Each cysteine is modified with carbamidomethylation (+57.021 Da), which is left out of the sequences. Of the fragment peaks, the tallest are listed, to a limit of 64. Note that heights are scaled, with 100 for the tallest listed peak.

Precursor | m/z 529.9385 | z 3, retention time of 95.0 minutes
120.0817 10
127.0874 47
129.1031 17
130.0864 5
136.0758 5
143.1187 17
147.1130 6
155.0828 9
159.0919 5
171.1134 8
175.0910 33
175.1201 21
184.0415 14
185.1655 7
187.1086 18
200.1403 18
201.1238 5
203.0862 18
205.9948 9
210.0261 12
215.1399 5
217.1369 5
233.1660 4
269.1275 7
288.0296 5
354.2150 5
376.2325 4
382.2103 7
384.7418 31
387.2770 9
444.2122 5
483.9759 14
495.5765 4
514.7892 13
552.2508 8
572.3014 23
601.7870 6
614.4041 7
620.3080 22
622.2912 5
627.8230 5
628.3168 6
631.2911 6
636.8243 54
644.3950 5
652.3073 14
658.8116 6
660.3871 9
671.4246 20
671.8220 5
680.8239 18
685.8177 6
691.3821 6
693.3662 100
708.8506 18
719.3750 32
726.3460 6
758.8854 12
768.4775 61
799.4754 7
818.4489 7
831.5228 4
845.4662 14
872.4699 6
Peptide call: AMIEDRPDWVLSR
How sure: 0.99
Modified residues: none
Backbone bonds with an ion: 8 of 12
Neutral mass: 1586.794 Da
Explained peaks:
  175.1201 y1
  660.3871 y5
  872.4699 y7
  514.7892 y8²⁺
  572.3014 y9²⁺
  636.8243 y10²⁺
  693.3662 y11²⁺
  758.8854 y12²⁺
  203.0862 b2
  627.8230 y10-H2O²⁺
  628.3168 y10-NH3²⁺
  175.0910 a2
  159.0919 W immonium

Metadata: The proteins were cleaved with trypsin. Instrument for these spectra: Q Exactive.